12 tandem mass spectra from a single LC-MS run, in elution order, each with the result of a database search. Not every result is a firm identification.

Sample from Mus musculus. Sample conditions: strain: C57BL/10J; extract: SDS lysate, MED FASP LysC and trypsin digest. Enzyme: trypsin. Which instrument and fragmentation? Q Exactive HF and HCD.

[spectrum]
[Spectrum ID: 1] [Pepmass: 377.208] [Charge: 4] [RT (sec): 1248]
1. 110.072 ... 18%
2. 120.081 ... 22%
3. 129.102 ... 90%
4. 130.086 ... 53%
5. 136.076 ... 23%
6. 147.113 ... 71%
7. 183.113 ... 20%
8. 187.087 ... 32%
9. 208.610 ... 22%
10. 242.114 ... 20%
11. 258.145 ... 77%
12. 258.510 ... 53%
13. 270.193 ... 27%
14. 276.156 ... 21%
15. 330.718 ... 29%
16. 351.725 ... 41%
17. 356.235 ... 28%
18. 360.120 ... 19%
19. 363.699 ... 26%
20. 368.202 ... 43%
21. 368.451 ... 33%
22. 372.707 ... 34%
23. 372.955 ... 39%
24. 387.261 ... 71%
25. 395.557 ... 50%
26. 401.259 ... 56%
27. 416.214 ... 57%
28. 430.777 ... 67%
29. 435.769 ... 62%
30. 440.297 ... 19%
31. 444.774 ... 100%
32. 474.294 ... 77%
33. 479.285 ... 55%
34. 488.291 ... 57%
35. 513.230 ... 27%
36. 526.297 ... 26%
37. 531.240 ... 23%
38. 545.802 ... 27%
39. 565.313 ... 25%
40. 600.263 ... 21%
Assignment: IIRRYVSSDGT(-h2o)EK [fair]; IIRRYVSSD(-h2o)GTEK [speculative]
Assigned peaks, taking the likeliest candidate: 129.102 -> y1-H2O; 130.086 -> y1-NH3; 136.076 -> Y immonium; 147.113 -> y1; 208.610 -> y4^2; 258.145 -> y2-H2O; 270.193 -> b4^2; 276.156 -> y2; 351.725 -> b5^2; 372.707 -> precursor-H2O^4; 372.955 -> precursor-H2O^4 M+1; 401.259 -> b6^2; 416.214 -> y4; 435.769 -> b7-H2O^2; 444.774 -> b7^2; 479.285 -> b8-H2O^2; 488.291 -> b8^2; 513.230 -> y5-H2O; 531.240 -> y5; 545.802 -> b9^2; 565.313 -> b10-H2O^2; 600.263 -> y6-H2O

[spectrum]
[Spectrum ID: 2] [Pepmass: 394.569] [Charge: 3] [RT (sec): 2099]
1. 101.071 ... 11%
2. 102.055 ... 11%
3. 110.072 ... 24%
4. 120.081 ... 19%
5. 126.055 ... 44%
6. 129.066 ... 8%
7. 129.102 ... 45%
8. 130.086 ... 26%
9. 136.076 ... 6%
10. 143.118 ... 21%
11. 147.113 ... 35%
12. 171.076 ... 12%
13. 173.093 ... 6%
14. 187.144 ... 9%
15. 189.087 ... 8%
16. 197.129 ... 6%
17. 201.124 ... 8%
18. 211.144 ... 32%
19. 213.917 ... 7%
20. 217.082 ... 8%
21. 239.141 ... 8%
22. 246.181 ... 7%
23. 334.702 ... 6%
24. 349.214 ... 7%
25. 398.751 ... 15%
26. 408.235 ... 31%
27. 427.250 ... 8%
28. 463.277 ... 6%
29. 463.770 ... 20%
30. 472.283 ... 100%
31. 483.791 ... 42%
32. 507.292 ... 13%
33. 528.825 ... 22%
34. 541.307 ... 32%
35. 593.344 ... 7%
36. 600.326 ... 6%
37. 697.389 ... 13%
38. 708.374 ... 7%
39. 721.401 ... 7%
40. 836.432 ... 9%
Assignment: QRLSHVDVVK with an M+1 precursor [fair]
Assigned peaks: 101.071 -> a1; 110.072 -> H immonium; 129.102 -> y1-H2O; 130.086 -> y1-NH3; 147.113 -> y1; 246.181 -> y2; 721.401 -> b6; 836.432 -> b7

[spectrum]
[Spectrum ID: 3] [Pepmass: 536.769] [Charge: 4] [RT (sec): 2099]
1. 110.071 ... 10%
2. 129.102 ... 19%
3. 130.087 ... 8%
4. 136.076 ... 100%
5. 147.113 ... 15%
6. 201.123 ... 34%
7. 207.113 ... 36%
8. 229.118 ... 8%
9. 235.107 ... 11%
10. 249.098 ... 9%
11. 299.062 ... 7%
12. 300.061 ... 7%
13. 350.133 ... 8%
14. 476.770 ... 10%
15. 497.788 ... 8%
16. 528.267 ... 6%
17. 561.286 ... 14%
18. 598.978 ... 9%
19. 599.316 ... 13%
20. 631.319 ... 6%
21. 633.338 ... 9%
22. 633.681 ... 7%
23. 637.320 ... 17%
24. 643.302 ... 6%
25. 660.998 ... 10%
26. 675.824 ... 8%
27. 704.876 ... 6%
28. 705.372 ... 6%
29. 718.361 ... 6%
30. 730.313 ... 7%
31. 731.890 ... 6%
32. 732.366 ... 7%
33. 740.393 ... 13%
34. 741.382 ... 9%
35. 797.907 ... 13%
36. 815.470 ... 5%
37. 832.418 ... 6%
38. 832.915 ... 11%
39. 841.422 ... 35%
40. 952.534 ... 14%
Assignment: YADLSDAANRN(deam)HEALRQAK [tentative]; YADLSDAAN(deam)RNHEALRQAK [speculative]; YADLSDAANR(cit)NHEALRQAK [speculative]
Protein's organism: Mus musculus
Assigned peaks, taking the likeliest candidate: 110.071 -> H immonium; 129.102 -> y1-H2O; 130.087 -> y1-NH3; 136.076 -> Y immonium; 147.113 -> y1; 201.123 -> y2-NH3; 207.113 -> a2; 229.118 -> int. DL; 235.107 -> b2; 350.133 -> b3; 476.770 -> y8^2; 561.286 -> y15^3; 598.978 -> y16^3; 599.316 -> y16^3 M+1; 637.320 -> y17^3; 660.998 -> y18^3; 704.876 -> y12^2; 705.372 -> y12^2 M+1; 740.393 -> y13^2; 797.907 -> y14^2; 815.470 -> y7; 832.418 -> y15-H2O^2; 832.915 -> y15-NH3^2; 841.422 -> y15^2; 952.534 -> y8

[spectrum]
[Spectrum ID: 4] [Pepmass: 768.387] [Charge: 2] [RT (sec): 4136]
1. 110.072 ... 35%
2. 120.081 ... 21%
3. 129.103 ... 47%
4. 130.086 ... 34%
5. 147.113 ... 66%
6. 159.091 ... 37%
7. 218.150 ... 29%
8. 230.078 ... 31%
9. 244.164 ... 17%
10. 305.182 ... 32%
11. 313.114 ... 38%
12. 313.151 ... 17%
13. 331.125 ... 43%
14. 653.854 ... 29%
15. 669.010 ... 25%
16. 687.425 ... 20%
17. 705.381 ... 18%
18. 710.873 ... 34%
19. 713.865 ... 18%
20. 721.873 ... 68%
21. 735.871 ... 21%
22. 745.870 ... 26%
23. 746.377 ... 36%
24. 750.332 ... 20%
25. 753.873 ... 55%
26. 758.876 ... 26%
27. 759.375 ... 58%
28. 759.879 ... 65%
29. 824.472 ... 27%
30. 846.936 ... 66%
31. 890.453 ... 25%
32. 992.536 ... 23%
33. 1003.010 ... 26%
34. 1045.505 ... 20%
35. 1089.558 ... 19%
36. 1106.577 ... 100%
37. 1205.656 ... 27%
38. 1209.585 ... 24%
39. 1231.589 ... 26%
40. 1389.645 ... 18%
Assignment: N(deam)NTVNTMRLWSAK [good]; NN(deam)TVNTMRLWSAK [speculative]
Protein's organism: Mus musculus
Residues whose order the peaks leave open: T6-L9
Assigned peaks, taking the likeliest candidate: 129.103 -> y1-H2O; 130.086 -> y1-NH3; 147.113 -> y1; 159.091 -> W immonium; 218.150 -> y2; 230.078 -> b2; 305.182 -> y3; 313.114 -> b3-H2O; 331.125 -> b3; 653.854 -> y11^2; 710.873 -> y12^2; 759.375 -> precursor-H2O^2; 759.879 -> precursor-NH3^2; 992.536 -> y8; 1045.505 -> b9; 1089.558 -> y9-NH3; 1106.577 -> y9; 1205.656 -> y10; 1231.589 -> b10

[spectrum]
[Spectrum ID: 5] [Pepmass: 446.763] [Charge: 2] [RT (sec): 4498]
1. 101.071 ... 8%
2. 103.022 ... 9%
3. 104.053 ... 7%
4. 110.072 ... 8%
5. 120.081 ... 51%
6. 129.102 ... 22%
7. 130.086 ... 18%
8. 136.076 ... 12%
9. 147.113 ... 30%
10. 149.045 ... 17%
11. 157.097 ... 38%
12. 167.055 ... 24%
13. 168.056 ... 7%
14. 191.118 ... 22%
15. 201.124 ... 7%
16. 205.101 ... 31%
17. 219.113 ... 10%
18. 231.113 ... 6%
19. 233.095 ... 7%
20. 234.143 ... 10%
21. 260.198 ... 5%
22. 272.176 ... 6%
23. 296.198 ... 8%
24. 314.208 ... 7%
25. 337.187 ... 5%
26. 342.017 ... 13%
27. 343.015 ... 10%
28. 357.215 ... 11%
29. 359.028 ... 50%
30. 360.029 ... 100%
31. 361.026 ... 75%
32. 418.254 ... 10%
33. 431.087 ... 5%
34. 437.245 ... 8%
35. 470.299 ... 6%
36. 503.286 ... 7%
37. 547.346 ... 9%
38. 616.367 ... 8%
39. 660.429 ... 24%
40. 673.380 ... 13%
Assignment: TMLSLLSK [good]
Protein's organism: Mus musculus
Residues whose order the peaks leave open: T1-M2, S4-L6
Assigned peaks: 104.053 -> M immonium; 129.102 -> y1-H2O; 130.086 -> y1-NH3; 147.113 -> y1; 205.101 -> a2; 233.095 -> b2; 234.143 -> y2; 547.346 -> y5; 660.429 -> y6

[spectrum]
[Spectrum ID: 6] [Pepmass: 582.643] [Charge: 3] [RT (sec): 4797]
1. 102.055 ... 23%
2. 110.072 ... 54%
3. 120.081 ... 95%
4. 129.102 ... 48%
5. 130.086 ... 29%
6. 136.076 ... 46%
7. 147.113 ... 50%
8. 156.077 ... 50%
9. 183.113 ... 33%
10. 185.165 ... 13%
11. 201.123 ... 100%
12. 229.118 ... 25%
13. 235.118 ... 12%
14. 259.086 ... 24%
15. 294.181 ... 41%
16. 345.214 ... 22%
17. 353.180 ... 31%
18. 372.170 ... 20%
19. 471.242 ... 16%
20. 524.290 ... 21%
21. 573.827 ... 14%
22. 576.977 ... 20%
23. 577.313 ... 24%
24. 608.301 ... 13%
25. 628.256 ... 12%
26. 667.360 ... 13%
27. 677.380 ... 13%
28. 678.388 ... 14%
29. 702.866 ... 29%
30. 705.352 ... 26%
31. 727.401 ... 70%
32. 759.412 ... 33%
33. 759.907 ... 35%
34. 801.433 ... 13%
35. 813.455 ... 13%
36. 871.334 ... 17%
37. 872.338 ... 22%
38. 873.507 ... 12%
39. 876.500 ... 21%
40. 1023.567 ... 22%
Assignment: EVLADRPLFPHVLCH [firm]
Protein's organism: Mus musculus
Residues whose order the peaks leave open: E1-V2, A4-F9
Assigned peaks: 102.055 -> a1; 110.072 -> H immonium; 120.081 -> F immonium; 156.077 -> y1; 201.123 -> a2; 229.118 -> b2; 235.118 -> int. PH; 259.086 -> y2; 353.180 -> y6^2; 372.170 -> y3; 471.242 -> y4; 576.977 -> precursor-NH3^3; 577.313 -> precursor-NH3^3 M+1; 608.301 -> y5; 702.866 -> y12^2; 705.352 -> y6; 759.412 -> y13^2; 759.907 -> y13^2 M+1; 876.500 -> b8-H2O; 1023.567 -> b9-H2O

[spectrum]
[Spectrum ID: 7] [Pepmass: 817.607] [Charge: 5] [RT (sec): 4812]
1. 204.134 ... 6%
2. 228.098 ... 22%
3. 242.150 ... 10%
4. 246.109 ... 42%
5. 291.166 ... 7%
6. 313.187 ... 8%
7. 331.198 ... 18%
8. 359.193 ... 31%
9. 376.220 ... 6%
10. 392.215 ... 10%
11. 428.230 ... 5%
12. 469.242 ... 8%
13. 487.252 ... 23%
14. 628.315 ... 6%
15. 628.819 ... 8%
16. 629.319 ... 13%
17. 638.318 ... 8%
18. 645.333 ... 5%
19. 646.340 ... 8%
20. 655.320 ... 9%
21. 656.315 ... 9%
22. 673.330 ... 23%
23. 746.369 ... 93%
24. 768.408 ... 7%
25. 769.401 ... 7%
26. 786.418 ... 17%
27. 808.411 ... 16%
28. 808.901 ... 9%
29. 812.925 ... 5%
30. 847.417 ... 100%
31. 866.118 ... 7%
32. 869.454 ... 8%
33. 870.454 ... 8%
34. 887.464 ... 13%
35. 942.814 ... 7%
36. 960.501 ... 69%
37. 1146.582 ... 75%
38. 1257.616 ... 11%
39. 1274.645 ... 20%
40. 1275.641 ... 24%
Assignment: LQQHQNMSASMTEAEDLDGGSLLRQHSSGTLLPVSSEK with an M+2 precursor [tentative]
Assigned peaks: 242.150 -> b2; 629.319 -> y6-NH3; 646.340 -> y6; 866.118 -> y25^3; 942.814 -> y27^3

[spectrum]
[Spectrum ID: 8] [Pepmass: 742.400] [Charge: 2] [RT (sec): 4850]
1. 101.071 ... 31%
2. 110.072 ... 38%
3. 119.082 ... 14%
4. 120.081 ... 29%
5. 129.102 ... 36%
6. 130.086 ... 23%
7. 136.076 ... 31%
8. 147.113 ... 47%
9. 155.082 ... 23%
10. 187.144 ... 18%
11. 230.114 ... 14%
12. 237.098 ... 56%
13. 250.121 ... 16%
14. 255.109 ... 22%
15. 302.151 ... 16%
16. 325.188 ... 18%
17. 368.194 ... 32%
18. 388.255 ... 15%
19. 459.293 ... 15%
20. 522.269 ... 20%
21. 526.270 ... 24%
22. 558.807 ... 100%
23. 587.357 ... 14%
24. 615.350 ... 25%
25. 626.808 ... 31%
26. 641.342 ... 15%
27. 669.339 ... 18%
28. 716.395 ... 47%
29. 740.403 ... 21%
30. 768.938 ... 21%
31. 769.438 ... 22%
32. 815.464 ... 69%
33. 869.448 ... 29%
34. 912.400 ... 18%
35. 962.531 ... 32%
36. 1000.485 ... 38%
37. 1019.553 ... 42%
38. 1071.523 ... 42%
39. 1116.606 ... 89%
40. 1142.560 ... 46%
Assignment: TH(ox)LPGFVEQAGALK [fair]
Assigned peaks: 101.071 -> Q immonium; 110.072 -> H immonium; 120.081 -> F immonium; 129.102 -> y1-H2O; 130.086 -> y1-NH3; 147.113 -> y1; 155.082 -> int. PG; 237.098 -> b2-H2O; 255.109 -> b2; 302.151 -> int. PGF; 368.194 -> b3; 388.255 -> y4; 459.293 -> y5; 522.269 -> b5; 558.807 -> y11^2; 587.357 -> y6; 615.350 -> y12^2; 641.342 -> a6; 669.339 -> b6; 716.395 -> y7; 815.464 -> y8; 962.531 -> y9; 1019.553 -> y10; 1116.606 -> y11

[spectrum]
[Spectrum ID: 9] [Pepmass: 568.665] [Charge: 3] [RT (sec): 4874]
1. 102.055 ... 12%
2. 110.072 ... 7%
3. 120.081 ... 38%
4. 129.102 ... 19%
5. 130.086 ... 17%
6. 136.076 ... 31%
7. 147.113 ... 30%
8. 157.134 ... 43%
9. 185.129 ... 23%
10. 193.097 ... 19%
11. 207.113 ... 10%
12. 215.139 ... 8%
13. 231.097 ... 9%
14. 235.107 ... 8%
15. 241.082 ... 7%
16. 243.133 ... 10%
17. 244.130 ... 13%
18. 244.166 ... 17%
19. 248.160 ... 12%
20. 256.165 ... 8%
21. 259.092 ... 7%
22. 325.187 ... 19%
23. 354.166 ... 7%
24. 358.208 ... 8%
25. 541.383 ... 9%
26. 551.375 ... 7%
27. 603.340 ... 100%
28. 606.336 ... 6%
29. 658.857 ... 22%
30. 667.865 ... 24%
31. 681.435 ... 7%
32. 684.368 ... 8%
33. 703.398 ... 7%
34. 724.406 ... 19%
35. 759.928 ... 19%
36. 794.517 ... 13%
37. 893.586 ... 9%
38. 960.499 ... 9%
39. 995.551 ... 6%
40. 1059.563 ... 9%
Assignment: AIAIAGRINCPVYITK with an M+1 precursor [good]
Protein's organism: Mus musculus
Residues whose order the peaks leave open: A1-I2, A5-I14
Assigned peaks: 129.102 -> y1-H2O; 130.086 -> y1-NH3; 136.076 -> Y immonium; 147.113 -> y1; 157.134 -> a2; 185.129 -> b2; 248.160 -> y2; 256.165 -> b3; 658.857 -> y12-H2O^2; 667.865 -> y12^2; 703.398 -> y6-NH3; 724.406 -> y13^2; 759.928 -> y14^2

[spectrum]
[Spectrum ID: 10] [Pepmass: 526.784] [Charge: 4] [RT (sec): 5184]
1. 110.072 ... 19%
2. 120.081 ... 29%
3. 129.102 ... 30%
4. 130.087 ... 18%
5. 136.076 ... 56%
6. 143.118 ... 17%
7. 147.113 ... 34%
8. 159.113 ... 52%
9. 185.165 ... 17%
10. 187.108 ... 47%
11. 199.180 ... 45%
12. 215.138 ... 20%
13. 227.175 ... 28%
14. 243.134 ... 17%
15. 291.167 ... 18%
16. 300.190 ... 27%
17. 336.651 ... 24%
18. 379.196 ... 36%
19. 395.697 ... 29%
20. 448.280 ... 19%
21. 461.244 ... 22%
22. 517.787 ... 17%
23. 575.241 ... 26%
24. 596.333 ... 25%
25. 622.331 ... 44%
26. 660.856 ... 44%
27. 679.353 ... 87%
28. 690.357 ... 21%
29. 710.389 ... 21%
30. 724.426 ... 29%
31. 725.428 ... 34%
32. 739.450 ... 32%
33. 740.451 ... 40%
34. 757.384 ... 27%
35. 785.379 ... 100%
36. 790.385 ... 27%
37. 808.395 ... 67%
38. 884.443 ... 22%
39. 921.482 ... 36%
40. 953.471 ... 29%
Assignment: N(deam)SDRTPLVSVLLEGPPHSGK [good]
Protein's organism: Mus musculus
Residues whose order the peaks leave open: N1-T5, S9-V10, P15-H17, S18-G19
Assigned peaks: 110.072 -> H immonium; 129.102 -> y1-H2O; 130.087 -> y1-NH3; 147.113 -> y1; 187.108 -> y2-NH3; 199.180 -> int. LL-CO; 215.138 -> int. LE-CO; 227.175 -> int. LL; 243.134 -> int. LE; 291.167 -> y3; 300.190 -> int. LVS; 336.651 -> b6^2; 395.697 -> y8-H2O^2; 461.244 -> y9^2; 517.787 -> y10^2; 575.241 -> b5; 622.331 -> y6; 679.353 -> y7; 757.384 -> a7; 785.379 -> b7; 790.385 -> y8-H2O; 808.395 -> y8; 884.443 -> b8; 921.482 -> y9; 953.471 -> b9-H2O

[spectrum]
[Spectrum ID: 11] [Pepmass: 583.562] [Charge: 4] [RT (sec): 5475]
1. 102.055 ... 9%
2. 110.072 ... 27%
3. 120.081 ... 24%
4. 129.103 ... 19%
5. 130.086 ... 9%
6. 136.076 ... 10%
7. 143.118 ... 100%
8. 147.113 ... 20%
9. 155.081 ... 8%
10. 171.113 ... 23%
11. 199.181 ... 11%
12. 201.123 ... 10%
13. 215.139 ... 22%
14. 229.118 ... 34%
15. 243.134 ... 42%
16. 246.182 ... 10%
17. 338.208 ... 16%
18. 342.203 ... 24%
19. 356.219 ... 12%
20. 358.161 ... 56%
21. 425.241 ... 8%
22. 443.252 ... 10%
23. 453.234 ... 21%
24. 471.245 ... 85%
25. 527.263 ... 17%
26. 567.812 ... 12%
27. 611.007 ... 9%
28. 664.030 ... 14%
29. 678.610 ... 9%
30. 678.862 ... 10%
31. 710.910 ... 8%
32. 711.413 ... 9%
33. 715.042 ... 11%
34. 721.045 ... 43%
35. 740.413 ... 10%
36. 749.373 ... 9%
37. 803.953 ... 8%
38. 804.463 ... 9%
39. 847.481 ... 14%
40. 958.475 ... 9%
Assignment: GLGDTGHSWADALSTIRLPHVK [good]
Protein's organism: Mus musculus
Residues whose order the peaks leave open: G1-L2, G3-G6, A10-H20
Assigned peaks: 110.072 -> H immonium; 129.103 -> y1-H2O; 130.086 -> y1-NH3; 143.118 -> a2; 147.113 -> y1; 171.113 -> b2; 246.182 -> y2; 611.007 -> y16^3; 710.910 -> y13^2; 711.413 -> y13^2 M+1; 721.045 -> y20^3; 803.953 -> y14^2; 847.481 -> y15^2

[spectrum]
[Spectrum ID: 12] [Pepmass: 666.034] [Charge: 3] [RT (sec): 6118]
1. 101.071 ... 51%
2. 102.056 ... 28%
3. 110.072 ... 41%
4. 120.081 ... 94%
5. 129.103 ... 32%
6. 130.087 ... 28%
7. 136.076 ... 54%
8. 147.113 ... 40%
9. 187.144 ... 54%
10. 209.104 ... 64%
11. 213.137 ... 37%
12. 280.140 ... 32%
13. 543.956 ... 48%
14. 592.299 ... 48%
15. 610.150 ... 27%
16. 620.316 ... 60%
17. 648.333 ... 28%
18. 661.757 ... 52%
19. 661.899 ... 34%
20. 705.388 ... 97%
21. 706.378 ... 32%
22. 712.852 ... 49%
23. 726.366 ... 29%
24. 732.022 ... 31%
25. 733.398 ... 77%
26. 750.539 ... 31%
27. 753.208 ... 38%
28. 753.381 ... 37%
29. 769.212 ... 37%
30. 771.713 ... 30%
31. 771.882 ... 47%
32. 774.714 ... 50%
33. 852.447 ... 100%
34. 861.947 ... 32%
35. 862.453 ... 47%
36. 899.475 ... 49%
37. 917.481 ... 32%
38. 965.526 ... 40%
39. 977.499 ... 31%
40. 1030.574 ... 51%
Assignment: YRVSNIPSLIFLDATTGK with an M+1 precursor [good]
Protein's organism: Mus musculus
Residues whose order the peaks leave open: Y1-N5, P7-S8, D13-G17
Assigned peaks: 120.081 -> F immonium; 129.103 -> y1-H2O; 130.087 -> y1-NH3; 136.076 -> Y immonium; 147.113 -> y1; 592.299 -> y6; 620.316 -> b5; 705.388 -> y7; 733.398 -> b6; 852.447 -> y8; 899.475 -> b8-H2O; 917.481 -> b8; 965.526 -> y9; 1030.574 -> b9